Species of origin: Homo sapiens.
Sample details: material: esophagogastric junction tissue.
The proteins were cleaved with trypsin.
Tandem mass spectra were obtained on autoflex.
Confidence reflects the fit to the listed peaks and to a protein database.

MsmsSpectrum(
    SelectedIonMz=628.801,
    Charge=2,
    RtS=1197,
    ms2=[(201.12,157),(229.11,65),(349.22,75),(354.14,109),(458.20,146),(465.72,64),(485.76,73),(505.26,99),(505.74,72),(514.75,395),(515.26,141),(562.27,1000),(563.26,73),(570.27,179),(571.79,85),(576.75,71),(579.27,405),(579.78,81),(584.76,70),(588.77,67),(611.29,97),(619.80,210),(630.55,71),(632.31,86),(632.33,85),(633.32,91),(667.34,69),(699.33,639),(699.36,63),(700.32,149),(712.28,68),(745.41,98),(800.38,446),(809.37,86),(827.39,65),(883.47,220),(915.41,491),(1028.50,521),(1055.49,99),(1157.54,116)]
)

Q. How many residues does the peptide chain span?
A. Peptide length = 11 residues.

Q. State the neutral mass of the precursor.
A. Mass (neutral) 1255.587 Da, computed as (m/z − 1.00728) × 2.

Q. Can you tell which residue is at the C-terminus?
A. Arginine, R.

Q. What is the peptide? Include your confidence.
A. VELDTHGC[Carbamidomethyl]GLR (confidence 0.99)

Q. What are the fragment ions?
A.
y4	505.26
y5	562.27
y6	699.33
y7	800.38
y8	915.41
y8^2	458.20
y9	1028.50
y9^2	514.75
y10	1157.54
y10^2	579.27
y9-H2O^2	505.74
y10-H2O^2	570.27
a2	201.12
parent-H2O^2	619.80
int. DTH	354.14

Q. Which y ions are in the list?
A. y4, y5, y6, y7, y8, y9 and y10.

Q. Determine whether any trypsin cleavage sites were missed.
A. No, none.